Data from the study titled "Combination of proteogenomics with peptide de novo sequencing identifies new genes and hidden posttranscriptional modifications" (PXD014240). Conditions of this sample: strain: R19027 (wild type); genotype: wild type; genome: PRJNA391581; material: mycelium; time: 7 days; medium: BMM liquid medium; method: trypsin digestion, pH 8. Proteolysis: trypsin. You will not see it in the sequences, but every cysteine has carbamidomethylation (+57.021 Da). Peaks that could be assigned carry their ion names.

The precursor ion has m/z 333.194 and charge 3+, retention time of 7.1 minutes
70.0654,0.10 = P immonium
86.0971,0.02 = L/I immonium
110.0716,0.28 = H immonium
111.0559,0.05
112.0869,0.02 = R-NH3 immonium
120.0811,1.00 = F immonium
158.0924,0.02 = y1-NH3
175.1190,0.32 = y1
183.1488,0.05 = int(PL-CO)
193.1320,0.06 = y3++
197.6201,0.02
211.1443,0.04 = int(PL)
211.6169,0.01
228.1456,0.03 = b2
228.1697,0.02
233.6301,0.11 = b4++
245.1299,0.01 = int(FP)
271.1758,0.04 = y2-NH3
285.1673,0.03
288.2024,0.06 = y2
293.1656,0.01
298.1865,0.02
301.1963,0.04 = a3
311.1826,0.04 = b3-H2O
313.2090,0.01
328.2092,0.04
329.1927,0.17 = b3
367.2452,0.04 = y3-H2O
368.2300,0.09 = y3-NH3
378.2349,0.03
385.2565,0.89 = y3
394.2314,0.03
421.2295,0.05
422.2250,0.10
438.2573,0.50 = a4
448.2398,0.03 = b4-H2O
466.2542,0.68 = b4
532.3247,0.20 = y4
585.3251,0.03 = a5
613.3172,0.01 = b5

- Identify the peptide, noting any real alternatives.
  RATHFPLR (0.99)